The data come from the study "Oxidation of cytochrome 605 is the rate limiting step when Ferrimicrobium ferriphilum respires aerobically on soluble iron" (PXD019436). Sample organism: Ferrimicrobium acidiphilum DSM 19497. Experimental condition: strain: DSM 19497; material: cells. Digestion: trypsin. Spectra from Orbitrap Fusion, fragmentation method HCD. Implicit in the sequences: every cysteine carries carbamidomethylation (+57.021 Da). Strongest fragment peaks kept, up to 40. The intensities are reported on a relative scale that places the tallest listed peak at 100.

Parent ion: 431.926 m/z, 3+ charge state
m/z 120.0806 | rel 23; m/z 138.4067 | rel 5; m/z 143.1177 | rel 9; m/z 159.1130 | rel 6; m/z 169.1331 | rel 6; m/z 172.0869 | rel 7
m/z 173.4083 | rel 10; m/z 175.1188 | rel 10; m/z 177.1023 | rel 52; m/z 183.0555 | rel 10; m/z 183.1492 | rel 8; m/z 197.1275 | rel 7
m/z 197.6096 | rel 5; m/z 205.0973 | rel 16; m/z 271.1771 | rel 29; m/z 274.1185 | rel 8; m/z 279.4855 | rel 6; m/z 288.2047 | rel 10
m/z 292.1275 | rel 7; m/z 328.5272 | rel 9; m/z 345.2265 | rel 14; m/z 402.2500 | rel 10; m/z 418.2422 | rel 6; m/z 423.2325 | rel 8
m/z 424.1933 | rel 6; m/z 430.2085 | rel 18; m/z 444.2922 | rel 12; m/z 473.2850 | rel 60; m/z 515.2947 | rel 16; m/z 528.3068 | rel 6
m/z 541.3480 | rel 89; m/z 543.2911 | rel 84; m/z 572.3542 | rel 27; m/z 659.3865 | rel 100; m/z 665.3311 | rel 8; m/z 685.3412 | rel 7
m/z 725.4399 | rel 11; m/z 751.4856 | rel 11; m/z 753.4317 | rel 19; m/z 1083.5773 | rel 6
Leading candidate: RGESIPLPVVAR, very strong
Calculated monoisotopic mass: 1292.7565 Da
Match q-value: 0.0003
Source protein: UvrABC system protein B (uvrB2, A0A0D8FUI3)
Taxon: Ferrimicrobium acidiphilum
Measured neutral mass: 1292.756 Da
Residues whose order the peaks leave open: R1-E3, P6-L7, V10-A11
Fragment ions:
172.0869: b3^2+
175.1188: y1
271.1771: y5^2+
345.2265: y3
430.2085: b4
444.2922: y4
515.2947: a5
541.3480: y5
543.2911: b5
751.4856: y7
753.4317: b7